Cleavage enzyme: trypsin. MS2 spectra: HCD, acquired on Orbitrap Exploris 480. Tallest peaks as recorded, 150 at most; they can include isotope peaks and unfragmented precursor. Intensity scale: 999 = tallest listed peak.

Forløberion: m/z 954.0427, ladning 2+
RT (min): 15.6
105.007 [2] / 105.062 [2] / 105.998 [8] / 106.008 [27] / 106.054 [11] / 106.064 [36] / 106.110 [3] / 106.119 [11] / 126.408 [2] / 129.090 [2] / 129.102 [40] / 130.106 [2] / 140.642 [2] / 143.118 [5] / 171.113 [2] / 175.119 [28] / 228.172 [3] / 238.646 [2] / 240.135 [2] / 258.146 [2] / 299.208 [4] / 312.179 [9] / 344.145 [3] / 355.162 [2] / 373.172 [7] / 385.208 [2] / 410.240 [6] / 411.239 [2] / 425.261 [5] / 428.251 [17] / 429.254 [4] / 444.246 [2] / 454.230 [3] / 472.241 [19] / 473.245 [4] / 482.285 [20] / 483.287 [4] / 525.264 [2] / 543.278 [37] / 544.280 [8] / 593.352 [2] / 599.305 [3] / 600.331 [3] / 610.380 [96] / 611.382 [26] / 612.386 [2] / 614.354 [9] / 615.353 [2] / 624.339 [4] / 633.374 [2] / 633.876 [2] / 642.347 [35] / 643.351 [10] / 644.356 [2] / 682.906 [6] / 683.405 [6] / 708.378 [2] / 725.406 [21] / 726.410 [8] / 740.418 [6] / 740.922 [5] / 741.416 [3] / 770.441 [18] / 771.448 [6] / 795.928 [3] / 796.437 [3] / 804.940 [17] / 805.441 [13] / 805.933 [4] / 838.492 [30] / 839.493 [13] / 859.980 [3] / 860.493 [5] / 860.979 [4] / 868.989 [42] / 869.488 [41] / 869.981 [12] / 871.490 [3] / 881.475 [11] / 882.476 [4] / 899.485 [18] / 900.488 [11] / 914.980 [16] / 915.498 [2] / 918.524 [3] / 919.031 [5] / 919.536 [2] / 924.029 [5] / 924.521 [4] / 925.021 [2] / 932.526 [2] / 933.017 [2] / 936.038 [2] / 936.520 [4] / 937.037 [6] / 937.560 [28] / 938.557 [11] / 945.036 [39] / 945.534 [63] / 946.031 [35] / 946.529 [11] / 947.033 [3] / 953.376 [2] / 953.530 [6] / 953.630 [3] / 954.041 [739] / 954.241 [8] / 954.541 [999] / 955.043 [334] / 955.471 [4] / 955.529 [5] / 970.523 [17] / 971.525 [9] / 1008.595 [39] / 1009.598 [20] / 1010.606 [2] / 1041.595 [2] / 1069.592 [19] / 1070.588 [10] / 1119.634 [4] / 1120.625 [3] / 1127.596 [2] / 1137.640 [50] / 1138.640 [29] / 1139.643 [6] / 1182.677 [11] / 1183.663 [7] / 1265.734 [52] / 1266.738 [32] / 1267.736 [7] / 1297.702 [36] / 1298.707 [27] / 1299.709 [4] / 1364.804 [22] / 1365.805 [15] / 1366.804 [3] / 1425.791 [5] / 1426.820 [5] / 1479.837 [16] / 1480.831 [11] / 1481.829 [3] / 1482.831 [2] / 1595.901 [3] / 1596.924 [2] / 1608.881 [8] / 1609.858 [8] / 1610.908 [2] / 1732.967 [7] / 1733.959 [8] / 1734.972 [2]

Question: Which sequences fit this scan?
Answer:
- AVKEDVKEAVLDKGLHR [firm]

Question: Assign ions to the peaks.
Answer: 143.118 (a2), 171.113 (b2), 175.119 (y1), 228.172 (int VK), 240.135 (int KE-H2O), 258.146 (int KE), 299.208 (b3), 312.179 (y2), 344.145 (int EDV), 355.162 (int KED-H2O), 373.172 (int KED), 410.240 (b4-H2O), 425.261 (y3), 428.251 (b4), 429.254 (b4 M+1), 472.241 (int VKED), 473.245 (int VKED M+1), 482.285 (y4), 483.287 (y4 M+1), 525.264 (b5-H2O), 543.278 (b5), 544.280 (b5 M+1), 593.352 (y5-NH3), 610.380 (y5), 611.382 (y5 M+1), 612.386 (y5 M+2), 614.354 (a6), 615.353 (a6 M+1), 624.339 (b6-H2O), 633.374 (y11++), 633.876 (y11++ M+1), 642.347 (b6), 643.351 (b6 M+1), 644.356 (b6 M+2), 682.906 (y12++), 683.405 (y12++ M+1), 708.378 (y6-NH3), 725.406 (y6), 726.410 (y6 M+1), 740.418 (y13++), 740.922 (y13++ M+1), 770.441 (b7), 771.448 (b7 M+1), 795.928 (y14-H2O++), 804.940 (y14++), 805.441 (y14++ M+1), 838.492 (y7), 839.493 (y7 M+1), 859.980 (y15-H2O++), 868.989 (y15++), 869.488 (y15++ M+1), 871.490 (a8), 881.475 (b8-H2O), 882.476 (b8-H2O M+1), 899.485 (b8), 900.488 (b8 M+1), 918.524 (y16++), 919.031 (y16++ M+1), 919.536 (y16++ M+2), 937.560 (y8), 938.557 (y8 M+1), 945.036 (parent-H2O++), 945.534 (parent-NH3++), 946.031 (parent-NH3++ M+1), 946.529 (parent-NH3++ M+2), 947.033 (parent-NH3++ M+3), 954.041 (parent++), 954.541 (parent++ M+1), 955.043 (parent++ M+2), 970.523 (b9), 971.525 (b9 M+1), 1008.595 (y9), 1009.598 (y9 M+1), 1010.606 (y9 M+2), 1041.595 (a10), 1069.592 (b10), 1070.588 (b10 M+1), 1119.634 (y10-H2O), 1137.640 (y10), 1138.640 (y10 M+1), 1139.643 (y10 M+2), 1182.677 (b11), 1265.734 (y11), 1266.738 (y11 M+1), 1267.736 (y11 M+2), 1297.702 (b12), 1298.707 (b12 M+1), 1299.709 (b12 M+2), 1364.804 (y12), 1365.805 (y12 M+1), 1366.804 (y12 M+2), 1425.791 (b13), 1479.837 (y13), 1480.831 (y13 M+1), 1481.829 (y13 M+2), 1482.831 (y13 M+3), 1595.901 (b15), 1608.881 (y14), 1732.967 (b16), 1733.959 (b16 M+1), 1734.972 (b16 M+2)

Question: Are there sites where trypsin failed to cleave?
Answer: The enzyme failed to cut after K3, K7 and K13, giving a count of 3.

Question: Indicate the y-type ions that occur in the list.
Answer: y1, y2, y3, y4, y5, y6, y7, y8, y9, y10, y11, y12, y13, y14, y15 and y16.